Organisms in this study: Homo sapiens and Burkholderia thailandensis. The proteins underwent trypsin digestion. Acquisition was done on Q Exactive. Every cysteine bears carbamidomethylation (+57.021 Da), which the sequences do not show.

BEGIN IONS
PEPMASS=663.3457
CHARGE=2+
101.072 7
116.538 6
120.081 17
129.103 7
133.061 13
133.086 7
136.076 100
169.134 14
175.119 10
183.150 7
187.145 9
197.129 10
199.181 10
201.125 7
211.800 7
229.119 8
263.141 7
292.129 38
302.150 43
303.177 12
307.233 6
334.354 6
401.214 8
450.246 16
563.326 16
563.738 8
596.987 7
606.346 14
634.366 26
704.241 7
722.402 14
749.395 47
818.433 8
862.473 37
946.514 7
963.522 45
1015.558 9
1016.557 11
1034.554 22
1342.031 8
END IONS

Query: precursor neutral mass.
1324.677 Da, found by subtracting 1.00728 from the m/z and multiplying the difference by 2.

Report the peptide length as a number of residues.
The peptide is 13 residues long.

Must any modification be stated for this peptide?
None.

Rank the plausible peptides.
- GAYATLDALFGAR, 0.99

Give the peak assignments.
- a2, 101.072
- F immonium, 120.081
- Y immonium, 136.076
- y1, 175.119
- LD-CO internal, 201.125
- LD internal, 229.119
- b3, 292.129
- y3, 303.177
- y4, 450.246
- y5, 563.326
- y6, 634.366
- y7, 749.395
- y8, 862.473
- y9, 963.522
- y10-H2O, 1016.557
- y10, 1034.554

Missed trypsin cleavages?
The peptide contains none.

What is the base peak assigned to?
The peak at m/z 136.076 is assigned to Y immonium, which represents the immonium ion of tyrosine.